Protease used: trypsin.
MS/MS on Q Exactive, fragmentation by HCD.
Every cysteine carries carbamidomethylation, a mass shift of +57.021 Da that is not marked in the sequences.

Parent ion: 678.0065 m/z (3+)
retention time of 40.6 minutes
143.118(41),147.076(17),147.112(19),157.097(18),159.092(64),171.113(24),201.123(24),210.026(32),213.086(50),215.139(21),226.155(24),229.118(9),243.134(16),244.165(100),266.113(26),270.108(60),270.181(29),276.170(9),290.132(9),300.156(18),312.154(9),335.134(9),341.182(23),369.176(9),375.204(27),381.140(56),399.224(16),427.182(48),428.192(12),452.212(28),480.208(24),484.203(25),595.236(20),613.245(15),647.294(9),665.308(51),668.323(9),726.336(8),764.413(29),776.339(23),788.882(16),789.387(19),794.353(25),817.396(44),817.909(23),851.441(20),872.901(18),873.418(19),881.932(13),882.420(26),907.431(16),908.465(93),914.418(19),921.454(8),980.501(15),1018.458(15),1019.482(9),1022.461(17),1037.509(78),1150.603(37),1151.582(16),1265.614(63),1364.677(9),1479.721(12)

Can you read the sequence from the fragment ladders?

Converting the precursor at m/z 678.0065 (3+) to neutral mass gives 2030.998 Da.

y series, C-terminal end first, starting from the mass of water plus a proton (19.018):
y1 147.112: +128.094 = K
y2 244.165: +97.053 = P
y3 375.204: +131.039 = M
y ion 764.413: +389.209 = an unresolved gap
y ion 851.441: +87.028 = S
y ion 908.465: +57.024 = G
y ion 1037.509: +129.044 = E
y ion 1150.603: +113.094 = L/I
y ion 1265.614: +115.011 = D
y ion 1364.677: +99.063 = V
y ion 1479.721: +115.044 = D
Taking the last y ion from MH+ leaves 552.28 = an unresolved gap

b ladder, starting at 1.007 for a proton, read from the N-terminus:
b ion 157.097: +156.090 = possibly R, or G + V
b ion 270.181: +113.084 = L/I
b ion 399.224: +129.043 = E
b ion 668.323: +269.099 = an unresolved gap
b ion 882.420: +214.097 = possibly D + V

b 399.224 plus y 1479.721 differs from the neutral mass plus two protons by 154.07 = possibly G + P

Combined: <gap 156.090>LE<gap 154.07>DVDLEGS<gap 389.209>MPK. These steps give only the mass of each gap. L = Leu or Ile.

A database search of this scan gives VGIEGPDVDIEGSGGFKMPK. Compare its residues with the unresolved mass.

VG weighs 156.090, for the gap of 156.090.
GP weighs 154.074, for the gap of 154.07.
GGFK weighs 389.206, for the gap of 389.209.
Its calculated mass is 2030.998 Da, and the precursor gives 2030.998.

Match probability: 0.99
Peak labels:
* 147.112 = y1
* 244.165 = y2
* 375.204 = y3
* 764.413 = y7
* 851.441 = y8
* 908.465 = y9
* 1037.509 = y10
* 1150.603 = y11
* 1265.614 = y12
* 1364.677 = y13
* 1479.721 = y14
* 788.882 = y15++
* 817.396 = y16++
* 157.097 = b2
* 270.181 = b3
* 399.224 = b4
* 668.323 = b7
* 882.420 = b9
* 226.155 = y2-H2O
* 873.418 = y17-NH3++
* 143.118 = int. GI-CO
* 171.113 = int. GI
* 201.123 = int. DI-CO
* 213.086 = int. PD
* 215.139 = int. IE-CO
* 229.118 = int. DI
* 243.134 = int. IE
* 270.108 = int. GPD
* 276.170 = int. FK
* 300.156 = int. GIE
* 312.154 = int. PDV
* 369.176 = int. GPDV
* 427.182 = int. PDVD
* 789.387 = y15++ M+1